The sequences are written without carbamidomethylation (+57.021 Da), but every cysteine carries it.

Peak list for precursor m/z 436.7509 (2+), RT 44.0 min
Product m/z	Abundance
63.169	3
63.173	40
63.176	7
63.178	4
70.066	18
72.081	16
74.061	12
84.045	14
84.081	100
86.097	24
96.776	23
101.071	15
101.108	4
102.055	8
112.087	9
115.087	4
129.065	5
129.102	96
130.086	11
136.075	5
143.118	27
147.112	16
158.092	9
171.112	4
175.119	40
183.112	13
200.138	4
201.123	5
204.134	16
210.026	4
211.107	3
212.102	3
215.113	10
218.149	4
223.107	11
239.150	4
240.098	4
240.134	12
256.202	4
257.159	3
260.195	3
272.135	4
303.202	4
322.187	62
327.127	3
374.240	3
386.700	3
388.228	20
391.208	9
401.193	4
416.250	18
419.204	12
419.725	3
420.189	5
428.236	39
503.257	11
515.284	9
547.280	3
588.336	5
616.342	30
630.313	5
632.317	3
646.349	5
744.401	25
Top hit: KQLDVNR, probability 0.99
Modifications: none; Chemical formula: C36H65N13O12; Theoretical neutral mass: 871.4876 Da; Error: -0.4 ppm; Backbone bonds with an ion: 5 of 6; Precursor neutral mass: 871.487 Da; Order not shown by the fragments: V5-N6
Annotated peaks:
* 175.119 = y1
* 388.228 = y3
* 503.257 = y4
* 616.342 = y5
* 744.401 = y6
* 257.159 = b2
* 158.092 = y1-NH3
* 272.135 = y2-NH3
* 239.150 = b2-H2O
* 240.134 = b2-NH3
* 101.108 = a1
* 428.236 = prec-NH3++
* 72.081 = imm. V
* 84.045 = imm. Q-NH3
* 84.081 = imm. K-NH3
* 86.097 = imm. L/I
* 101.071 = imm. Q
* 112.087 = imm. R-NH3

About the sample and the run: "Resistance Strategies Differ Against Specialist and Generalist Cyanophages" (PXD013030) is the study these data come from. Recorded for this sample: organism: Synechococcus; treatment: cyanophage infection. Protease used: trypsin. Acquired on Q Exactive with HCD.